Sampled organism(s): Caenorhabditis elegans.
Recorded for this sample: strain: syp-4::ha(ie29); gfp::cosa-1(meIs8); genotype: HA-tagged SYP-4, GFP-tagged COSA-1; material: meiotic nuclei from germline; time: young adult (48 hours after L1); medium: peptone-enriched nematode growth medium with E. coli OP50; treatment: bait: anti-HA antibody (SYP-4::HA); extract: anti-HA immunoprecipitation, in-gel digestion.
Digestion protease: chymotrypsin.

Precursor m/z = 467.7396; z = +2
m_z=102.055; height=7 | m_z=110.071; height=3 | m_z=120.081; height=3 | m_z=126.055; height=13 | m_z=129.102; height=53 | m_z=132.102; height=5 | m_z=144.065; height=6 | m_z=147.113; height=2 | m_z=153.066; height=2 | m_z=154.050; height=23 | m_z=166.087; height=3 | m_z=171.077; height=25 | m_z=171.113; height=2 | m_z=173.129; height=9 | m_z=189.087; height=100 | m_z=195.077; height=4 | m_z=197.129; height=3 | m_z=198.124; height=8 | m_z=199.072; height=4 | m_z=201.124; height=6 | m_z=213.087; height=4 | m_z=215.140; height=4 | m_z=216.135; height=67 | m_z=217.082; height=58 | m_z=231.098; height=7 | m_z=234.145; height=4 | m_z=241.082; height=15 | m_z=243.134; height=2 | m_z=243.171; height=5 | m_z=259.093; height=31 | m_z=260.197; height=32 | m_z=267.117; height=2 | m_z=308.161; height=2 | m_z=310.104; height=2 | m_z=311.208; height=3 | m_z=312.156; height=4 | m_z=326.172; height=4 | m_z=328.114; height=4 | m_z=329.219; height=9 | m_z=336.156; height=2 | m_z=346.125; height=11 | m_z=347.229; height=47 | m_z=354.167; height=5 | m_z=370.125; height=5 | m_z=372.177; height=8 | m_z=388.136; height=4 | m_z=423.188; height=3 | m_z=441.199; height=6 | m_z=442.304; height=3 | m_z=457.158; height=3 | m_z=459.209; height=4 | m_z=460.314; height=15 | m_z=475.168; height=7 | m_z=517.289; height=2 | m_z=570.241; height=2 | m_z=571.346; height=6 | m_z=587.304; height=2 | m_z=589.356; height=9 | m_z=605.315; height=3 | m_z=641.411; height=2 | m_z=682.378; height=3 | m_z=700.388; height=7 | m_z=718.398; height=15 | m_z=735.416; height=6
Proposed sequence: SEEEISKL
Conf.: very strong, 99%
Calculated mass: 933.4655 Da
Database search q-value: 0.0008
Source protein: Malate dehydrogenase, mitochondrial (mdh-2, O02640)
Position in protein: 223-230
Taxon: Caenorhabditis elegans
Observed mass: 933.465 Da
Residues whose order the peaks leave open: S1-E2
Peak assignments: 102.055 = imm E, 132.102 = y1, 173.129 = internal IS-CO, 189.087 = a2, 198.124 = internal SK-H2O, 199.072 = b2-H2O, 201.124 = internal IS, 215.140 = internal EI-CO, 216.135 = internal SK, 217.082 = b2, 231.098 = internal EE-CO, 241.082 = internal EE-H2O, 243.134 = internal EI, 243.171 = y2-NH3, 259.093 = internal EE, 260.197 = y2, 328.114 = b3-H2O, 329.219 = y3-H2O, 346.125 = b3, 347.229 = y3, 354.167 = internal EEI-H2O, 370.125 = internal EEE-H2O, 372.177 = internal EEI, 388.136 = internal EEE, 442.304 = y4-H2O, 457.158 = b4-H2O, 459.209 = internal EEIS, 460.314 = y4, 475.168 = b4, 570.241 = b5-H2O, 571.346 = y5-H2O, 589.356 = y5, 700.388 = y6-H2O, 718.398 = y6